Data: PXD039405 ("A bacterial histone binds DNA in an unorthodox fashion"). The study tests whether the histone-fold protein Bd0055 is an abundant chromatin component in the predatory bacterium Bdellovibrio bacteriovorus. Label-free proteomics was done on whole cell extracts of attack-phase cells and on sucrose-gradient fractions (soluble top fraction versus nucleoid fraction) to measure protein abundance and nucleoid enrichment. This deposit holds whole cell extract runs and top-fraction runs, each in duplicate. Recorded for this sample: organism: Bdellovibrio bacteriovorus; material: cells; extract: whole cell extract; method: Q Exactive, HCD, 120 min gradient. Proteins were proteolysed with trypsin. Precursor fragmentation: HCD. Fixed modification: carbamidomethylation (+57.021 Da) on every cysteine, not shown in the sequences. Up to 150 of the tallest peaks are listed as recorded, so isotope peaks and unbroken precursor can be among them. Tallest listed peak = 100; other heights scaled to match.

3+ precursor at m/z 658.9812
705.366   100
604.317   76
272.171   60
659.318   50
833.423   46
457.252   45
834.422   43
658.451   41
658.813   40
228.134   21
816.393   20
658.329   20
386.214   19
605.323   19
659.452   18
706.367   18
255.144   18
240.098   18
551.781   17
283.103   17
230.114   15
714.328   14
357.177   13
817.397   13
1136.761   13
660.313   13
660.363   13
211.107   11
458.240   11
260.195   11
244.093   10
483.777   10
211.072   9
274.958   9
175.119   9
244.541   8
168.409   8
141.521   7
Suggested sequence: LNETQQENGQQTFANPR (confidence 0.99)
PTMs: none
Theoretical neutral mass: 1973.9191 Da
Precursor error: +1.3 ppm
Intensity explained: 62%
Taxon: Bdellovibrio bacteriovorus
Peaks accounted for: 705.366 -> y6; 604.317 -> y5; 272.171 -> y2; 833.423 -> y7; 457.252 -> y4; 834.422 -> y7+i; 228.134 -> b2; 816.393 -> y7-NH3; 386.214 -> y3; 605.323 -> y5+i; 706.367 -> y6+i; 255.144 -> y2-NH3; 230.114 -> internal TQ; 357.177 -> b3; 817.397 -> y7-NH3+i; 211.107 -> b2-NH3; 244.093 -> internal NE; 175.119 -> y1